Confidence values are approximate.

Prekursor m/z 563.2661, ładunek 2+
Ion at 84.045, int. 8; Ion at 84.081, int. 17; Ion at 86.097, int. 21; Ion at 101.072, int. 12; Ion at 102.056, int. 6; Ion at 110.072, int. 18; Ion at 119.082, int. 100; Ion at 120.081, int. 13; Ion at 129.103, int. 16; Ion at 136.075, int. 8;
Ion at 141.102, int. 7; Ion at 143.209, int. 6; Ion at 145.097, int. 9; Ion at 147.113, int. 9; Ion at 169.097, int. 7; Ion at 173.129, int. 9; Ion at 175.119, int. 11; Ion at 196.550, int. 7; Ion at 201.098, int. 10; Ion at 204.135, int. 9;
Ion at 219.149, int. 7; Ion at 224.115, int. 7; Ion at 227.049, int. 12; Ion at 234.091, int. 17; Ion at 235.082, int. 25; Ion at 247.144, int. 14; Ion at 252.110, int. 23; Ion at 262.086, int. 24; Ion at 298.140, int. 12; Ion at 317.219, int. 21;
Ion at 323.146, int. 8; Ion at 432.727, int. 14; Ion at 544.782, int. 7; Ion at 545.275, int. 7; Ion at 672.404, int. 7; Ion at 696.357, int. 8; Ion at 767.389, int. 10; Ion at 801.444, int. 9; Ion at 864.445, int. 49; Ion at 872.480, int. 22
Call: TC(cam)PAEYSGLK
Certainty: 0.99
Close rivals: nothing close
Mods: carbamidomethylation on C2 | Formula: C48H76N12O17S | Theoretical neutral mass: 1124.5172 Da | Precursor error: +0.4 ppm | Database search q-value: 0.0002 | Protein: 3'(2'),5'-bisphosphate nucleotidase 1 (BPNT1, A0A671XM87) | Residues: 99-108 | Protein's organism: Sparus aurata | Observed mass: 1124.518 Da | Order not fixed by the main ion series: T1-C2, E5-S7, G8-L9
Marked peaks:
Ion at 84.045, int. 8 imm(E-H2O); Ion at 84.081, int. 17 imm(K-NH3); Ion at 86.097, int. 21 imm(L/I); Ion at 101.072, int. 12 unknown; Ion at 102.056, int. 6 imm(E); Ion at 110.072, int. 18 unknown; Ion at 119.082, int. 100 unknown; Ion at 120.081, int. 13 unknown; Ion at 129.103, int. 16 y1-H2O; Ion at 136.075, int. 8 imm(Y);
Ion at 141.102, int. 7 unknown; Ion at 143.209, int. 6 unknown; Ion at 145.097, int. 9 unknown; Ion at 147.113, int. 9 y1; Ion at 169.097, int. 7 unknown; Ion at 173.129, int. 9 unknown; Ion at 175.119, int. 11 unknown; Ion at 196.550, int. 7 unknown; Ion at 201.098, int. 10 unknown; Ion at 204.135, int. 9 unknown;
Ion at 219.149, int. 7 unknown; Ion at 224.115, int. 7 unknown; Ion at 227.049, int. 12 unknown; Ion at 234.091, int. 17 a2; Ion at 235.082, int. 25 unknown; Ion at 247.144, int. 14 unknown; Ion at 252.110, int. 23 unknown; Ion at 262.086, int. 24 b2; Ion at 298.140, int. 12 int(PAE); Ion at 317.219, int. 21 y3;
Ion at 323.146, int. 8 unknown; Ion at 432.727, int. 14 y8^2+; Ion at 544.782, int. 7 unknown; Ion at 545.275, int. 7 unknown; Ion at 672.404, int. 7 unknown; Ion at 696.357, int. 8 y6; Ion at 767.389, int. 10 y7; Ion at 801.444, int. 9 unknown; Ion at 864.445, int. 49 y8; Ion at 872.480, int. 22 unknown
Probable co-eluting peptide: NHAEELAALR, 2+, precursor 562.30. Ions: y1 at 175.12; b2 at 252.11; b3 at 323.15; y6 at 672.40; y7 at 801.44; y8 at 872.48

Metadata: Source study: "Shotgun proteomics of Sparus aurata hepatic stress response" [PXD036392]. The material is from Sparus aurata. Conditions of this sample: material: liver; trial: net handling; time: 45 days. Proteolytic enzyme: trypsin. Analysis was carried out on Q Exactive.